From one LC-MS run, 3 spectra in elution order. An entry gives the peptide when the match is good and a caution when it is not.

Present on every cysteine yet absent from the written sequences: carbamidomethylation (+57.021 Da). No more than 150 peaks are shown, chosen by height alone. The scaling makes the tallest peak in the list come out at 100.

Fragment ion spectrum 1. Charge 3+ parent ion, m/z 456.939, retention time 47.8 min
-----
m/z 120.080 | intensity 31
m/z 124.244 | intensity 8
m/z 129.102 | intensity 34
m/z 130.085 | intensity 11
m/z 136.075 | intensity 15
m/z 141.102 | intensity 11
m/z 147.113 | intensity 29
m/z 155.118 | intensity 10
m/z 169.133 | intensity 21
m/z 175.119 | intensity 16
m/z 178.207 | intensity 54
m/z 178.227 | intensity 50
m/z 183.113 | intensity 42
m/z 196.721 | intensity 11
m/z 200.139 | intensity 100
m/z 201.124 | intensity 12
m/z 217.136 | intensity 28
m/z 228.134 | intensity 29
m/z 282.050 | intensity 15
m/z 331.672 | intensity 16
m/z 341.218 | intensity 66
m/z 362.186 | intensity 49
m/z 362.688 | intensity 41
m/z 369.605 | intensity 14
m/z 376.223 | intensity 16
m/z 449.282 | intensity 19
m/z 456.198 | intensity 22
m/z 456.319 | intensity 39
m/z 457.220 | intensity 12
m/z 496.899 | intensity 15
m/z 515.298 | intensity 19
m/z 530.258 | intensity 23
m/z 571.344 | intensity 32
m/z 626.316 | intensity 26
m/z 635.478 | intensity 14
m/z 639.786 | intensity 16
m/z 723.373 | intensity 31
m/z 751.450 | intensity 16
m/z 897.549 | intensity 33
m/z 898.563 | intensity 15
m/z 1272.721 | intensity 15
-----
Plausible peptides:
  NILMSK[+114.0429]VKPPK (55%)
  NILMSKVK[+114.0429]PPK (35%)
Localization is not certain.
Precursor neutral mass: 1367.795 Da
Annotated peaks (best match): y1-H2O = 129.102, y1-NH3 = 130.085, y1 = 147.113, a2 = 200.139, b2 = 228.134, b3 = 341.218, y7^2 = 449.282, y9^2 = 571.344, y7 = 897.549

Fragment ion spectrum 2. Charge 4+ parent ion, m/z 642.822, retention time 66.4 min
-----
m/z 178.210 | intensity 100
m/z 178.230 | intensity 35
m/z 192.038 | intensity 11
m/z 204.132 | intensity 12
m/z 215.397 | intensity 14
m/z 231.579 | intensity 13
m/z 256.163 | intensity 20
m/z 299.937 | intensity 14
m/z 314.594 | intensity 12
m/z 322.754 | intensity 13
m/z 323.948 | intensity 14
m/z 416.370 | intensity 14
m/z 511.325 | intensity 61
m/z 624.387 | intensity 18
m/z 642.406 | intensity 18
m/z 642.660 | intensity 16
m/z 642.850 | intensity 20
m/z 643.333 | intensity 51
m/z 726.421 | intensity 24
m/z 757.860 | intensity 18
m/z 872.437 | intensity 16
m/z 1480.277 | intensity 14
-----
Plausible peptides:
  LKEIEK[+114.0429]QDDMTSFYNTPPLGK (30%)
  LK[+114.0429]EIEKQDDMTSFYNTPPLGK (30%)
Localization is not certain.
Precursor neutral mass: 2567.259 Da
Annotated peaks (best match): y2 = 204.132, y5^2 = 256.163, y5 = 511.325, y7 = 726.421, b12-H2O^2 = 757.860, y8-NH3 = 872.437

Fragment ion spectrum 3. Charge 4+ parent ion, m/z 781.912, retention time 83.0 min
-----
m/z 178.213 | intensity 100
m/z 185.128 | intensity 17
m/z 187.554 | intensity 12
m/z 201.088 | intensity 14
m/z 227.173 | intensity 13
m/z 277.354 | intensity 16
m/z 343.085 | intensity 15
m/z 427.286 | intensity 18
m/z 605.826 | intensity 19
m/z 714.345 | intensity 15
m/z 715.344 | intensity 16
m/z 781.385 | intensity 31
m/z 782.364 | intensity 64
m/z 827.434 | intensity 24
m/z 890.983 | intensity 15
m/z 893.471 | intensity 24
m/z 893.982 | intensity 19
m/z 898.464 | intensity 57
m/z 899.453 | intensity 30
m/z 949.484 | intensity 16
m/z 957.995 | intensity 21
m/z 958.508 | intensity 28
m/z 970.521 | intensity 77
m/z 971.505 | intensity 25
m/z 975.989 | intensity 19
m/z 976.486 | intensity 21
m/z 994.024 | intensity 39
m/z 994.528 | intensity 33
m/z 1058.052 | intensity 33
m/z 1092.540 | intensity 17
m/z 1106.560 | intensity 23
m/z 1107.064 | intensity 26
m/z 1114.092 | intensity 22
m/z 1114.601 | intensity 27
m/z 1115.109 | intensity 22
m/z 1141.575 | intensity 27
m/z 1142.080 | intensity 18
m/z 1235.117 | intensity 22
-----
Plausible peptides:
  [+42.0106]-ASREEVLALQAEVAQREEELNSLK[+114.0429]QK (45%)
  [+42.0106]-ASREEVLALQAEVAQREEELNSLKQK[+114.0429] (15%)
Localization is not certain.
Precursor neutral mass: 3123.619 Da
Annotated peaks (best match): b2 = 201.088, b11^2 = 605.826, b6 = 714.345, b7 = 827.434, y14^2 = 893.471, b8 = 898.464, y15-NH3^2 = 949.484, y15^2 = 957.995, y18^2 = 1114.092, y18^2 13C = 1114.601, y18^2 13C2 = 1115.109

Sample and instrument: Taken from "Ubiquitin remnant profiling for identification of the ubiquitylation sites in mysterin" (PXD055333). Origin (species): Homo sapiens. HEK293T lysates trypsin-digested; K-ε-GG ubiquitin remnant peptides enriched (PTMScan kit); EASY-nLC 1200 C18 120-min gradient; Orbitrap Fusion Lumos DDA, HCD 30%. The sample: strain: HEK293T; material: cells; genotype: mysterin wild type overexpression; extract: K-ε-GG ubiquitin remnant peptide enrichment. Digest: trypsin. Measured on Orbitrap Fusion Lumos (HCD).